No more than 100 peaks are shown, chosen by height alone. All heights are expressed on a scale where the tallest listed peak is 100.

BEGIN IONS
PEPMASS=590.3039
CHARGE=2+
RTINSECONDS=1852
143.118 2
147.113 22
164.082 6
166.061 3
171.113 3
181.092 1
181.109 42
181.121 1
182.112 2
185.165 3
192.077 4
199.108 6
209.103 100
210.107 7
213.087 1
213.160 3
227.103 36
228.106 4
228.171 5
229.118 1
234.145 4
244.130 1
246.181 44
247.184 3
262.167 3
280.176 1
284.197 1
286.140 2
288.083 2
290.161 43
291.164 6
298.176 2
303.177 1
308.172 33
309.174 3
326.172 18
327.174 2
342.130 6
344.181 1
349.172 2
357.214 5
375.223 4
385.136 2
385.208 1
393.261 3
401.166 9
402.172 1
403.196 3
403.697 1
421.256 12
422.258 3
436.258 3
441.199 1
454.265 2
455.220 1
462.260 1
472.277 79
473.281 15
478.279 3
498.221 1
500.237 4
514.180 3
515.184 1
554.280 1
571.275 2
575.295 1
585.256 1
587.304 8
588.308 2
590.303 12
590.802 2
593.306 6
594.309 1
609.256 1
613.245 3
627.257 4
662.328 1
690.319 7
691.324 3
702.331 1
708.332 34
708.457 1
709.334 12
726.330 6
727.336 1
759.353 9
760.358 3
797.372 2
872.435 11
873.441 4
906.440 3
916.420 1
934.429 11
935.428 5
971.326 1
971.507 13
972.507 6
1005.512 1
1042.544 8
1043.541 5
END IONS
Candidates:
  HAVLGDDPEVK | very strong, 99%
Modifications: none; Chemical formula: C51H82N14O18; Calculated monoisotopic mass: 1178.5932 Da; Matched intensity: 91%; Backbone bonds with an ion: 10 of 10; From protein: Pseudouridine 5'-phosphatase (PUDP, F6Q1R8); Species: Equus caballus; Measured neutral mass: 1178.593 Da; Cleavage: one end was not made by the enzyme
Fragment ions:
143.118,AV-CO internal
147.113,y1
171.113,AV internal
181.109,a2
182.112,a2 iso1
185.165,VL-CO internal
199.108,PE-CO internal
209.103,b2
210.107,b2 iso1
213.087,DP internal
213.160,VL internal
227.103,PE internal
228.106,PE internal iso1
228.171,y2-H2O
229.118,EV internal
246.181,y2
247.184,y2 iso1
280.176,a3
284.197,AVL internal
286.140,LGD internal
288.083,GDD internal
290.161,b3-H2O
291.164,b3-H2O iso1
308.172,b3
309.174,b3 iso1
326.172,PEV internal
327.174,PEV internal iso1
342.130,DPE internal
357.214,y3-H2O
375.223,y3
385.136,GDDP internal
385.208,VLGD internal
393.261,a4
401.166,LGDD internal
402.172,LGDD internal iso1
403.196,b8++
403.697,b8++ iso1
421.256,b4
422.258,b4 iso1
441.199,DPEV internal
454.265,y4-H2O
472.277,y4
473.281,y4 iso1
478.279,b5
575.295,b6-H2O
587.304,y5
588.308,y5 iso1
590.303,parent++
590.802,parent++ iso1
593.306,b6
594.309,b6 iso1
690.319,b7-H2O
691.324,b7-H2O iso1
702.331,y6
708.332,b7
709.334,b7 iso1
759.353,y7
760.358,y7 iso1
872.435,y8
873.441,y8 iso1
916.420,b9-H2O
934.429,b9
935.428,b9 iso1
971.507,y9
972.507,y9 iso1
1042.544,y10
1043.541,y10 iso1

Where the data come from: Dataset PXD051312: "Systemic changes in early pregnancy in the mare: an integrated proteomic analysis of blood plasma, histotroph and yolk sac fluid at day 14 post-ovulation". Taxon: Equus caballus. Proteolysis: trypsin. The fragments were produced by HCD.